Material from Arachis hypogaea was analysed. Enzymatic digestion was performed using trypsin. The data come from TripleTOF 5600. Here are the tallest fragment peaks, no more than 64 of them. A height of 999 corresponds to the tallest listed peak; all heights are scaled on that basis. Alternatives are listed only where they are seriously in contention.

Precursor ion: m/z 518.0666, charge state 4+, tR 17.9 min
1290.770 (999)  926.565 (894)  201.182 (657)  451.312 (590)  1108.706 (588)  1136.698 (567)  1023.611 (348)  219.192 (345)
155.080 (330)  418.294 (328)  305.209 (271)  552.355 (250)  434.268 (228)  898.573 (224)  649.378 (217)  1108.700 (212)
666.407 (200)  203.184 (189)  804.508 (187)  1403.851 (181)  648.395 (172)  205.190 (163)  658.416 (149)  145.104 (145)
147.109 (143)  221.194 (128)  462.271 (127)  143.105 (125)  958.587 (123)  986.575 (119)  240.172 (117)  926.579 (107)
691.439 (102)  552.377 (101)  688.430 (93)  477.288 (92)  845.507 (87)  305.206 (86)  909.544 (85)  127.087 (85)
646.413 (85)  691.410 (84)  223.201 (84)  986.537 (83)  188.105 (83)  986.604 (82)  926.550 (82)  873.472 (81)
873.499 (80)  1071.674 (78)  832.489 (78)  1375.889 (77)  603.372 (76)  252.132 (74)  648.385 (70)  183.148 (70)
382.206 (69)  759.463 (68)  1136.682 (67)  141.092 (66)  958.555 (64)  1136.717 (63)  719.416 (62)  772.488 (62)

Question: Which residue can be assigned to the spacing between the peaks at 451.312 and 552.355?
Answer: With a residue mass of 101.048, threonine (T) matches the gap of 101.043.

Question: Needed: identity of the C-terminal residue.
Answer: Lysine (K).

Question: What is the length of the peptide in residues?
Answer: 14 amino acid residues.

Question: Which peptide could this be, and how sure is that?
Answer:
- [iTRAQ8plex]-ITRPPGPIPGINTK[iTRAQ8plex] (confidence 99%)

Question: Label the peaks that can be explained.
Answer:
int. PPG	252.132
whole tag	305.209
int. PGIN	382.206
b1	418.294
y1	451.312
int. PPGPI	462.271
y2	552.355
y3-H2O	648.395
y10(2+)	649.378
b3-NH3	658.416
y3	666.407
b12(2+)	759.463
b4	772.488
a6	898.573
b6-NH3	909.544
b6	926.579
b7	1023.611
a8	1108.700
b8	1136.717
b10	1290.770
b11	1403.851